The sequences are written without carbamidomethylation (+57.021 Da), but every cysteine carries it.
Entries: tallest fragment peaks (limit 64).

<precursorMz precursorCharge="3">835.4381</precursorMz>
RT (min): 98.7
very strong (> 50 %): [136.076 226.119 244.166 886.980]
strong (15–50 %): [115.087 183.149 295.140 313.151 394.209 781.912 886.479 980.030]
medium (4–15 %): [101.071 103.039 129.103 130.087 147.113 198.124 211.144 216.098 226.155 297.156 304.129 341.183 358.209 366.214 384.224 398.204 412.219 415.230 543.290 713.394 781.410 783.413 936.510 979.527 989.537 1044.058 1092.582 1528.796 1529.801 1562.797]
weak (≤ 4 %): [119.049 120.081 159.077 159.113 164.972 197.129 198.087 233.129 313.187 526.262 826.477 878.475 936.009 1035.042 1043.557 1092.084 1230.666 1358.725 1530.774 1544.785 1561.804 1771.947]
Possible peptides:
- ASYPQSVPIPFRGDYIGLQGNPK	0.99
Modified residues: none
Monoisotopic mass: 2503.2860 Da
Error: +2.6 ppm
Backbone bonds with an ion: 15 of 22
Residues whose order the peaks leave open: A1-S2, P8-I9, P10-D14, G17-L18
What each peak is:
  101.071 imm Q
  120.081 imm F
  129.103 y1-H2O
  130.087 y1-NH3
  136.076 imm Y
  147.113 y1
  159.077 b2
  183.149 internal-PI-CO
  197.129 internal-VP
  198.087 internal-QS-H2O
  198.124 internal-PQ-CO
  211.144 internal-PI
  216.098 internal-QS
  226.119 internal-PQ
  226.155 y2-H2O
  244.166 y2
  295.140 internal-PQS-H2O
  304.129 b3-H2O
  313.151 internal-PQS
  341.183 y3-NH3
  358.209 y3
  398.204 y4-NH3
  412.219 internal-PQSV
  415.230 y4
  526.262 y5-NH3
  543.290 y5
  713.394 y7
  781.410 y14(2+)
  781.912 y14(2+) 13C
  826.477 y8
  886.479 y16(2+)
  886.980 y16(2+) 13C
  936.009 y17(2+)
  936.510 y17(2+) 13C
  979.527 y18(2+)
  980.030 y18(2+) 13C
  989.537 y9
  1035.042 y19-NH3(2+)
  1043.557 y19(2+)
  1044.058 y19(2+) 13C
  1092.084 y20(2+)
  1092.582 y20(2+) 13C
  1544.785 y14-NH3
  1561.804 y14
  1771.947 y16

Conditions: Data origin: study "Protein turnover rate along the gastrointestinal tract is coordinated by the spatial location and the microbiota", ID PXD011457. Origin (species): Mus musculus. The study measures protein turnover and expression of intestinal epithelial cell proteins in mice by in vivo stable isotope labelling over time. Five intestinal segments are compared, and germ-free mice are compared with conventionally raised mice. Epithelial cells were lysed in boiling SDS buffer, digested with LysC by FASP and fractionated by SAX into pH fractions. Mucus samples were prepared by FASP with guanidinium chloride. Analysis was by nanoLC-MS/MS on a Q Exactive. Conditions of this sample: fraction: SAX fraction pH 11. The spectra were recorded with HCD fragmentation.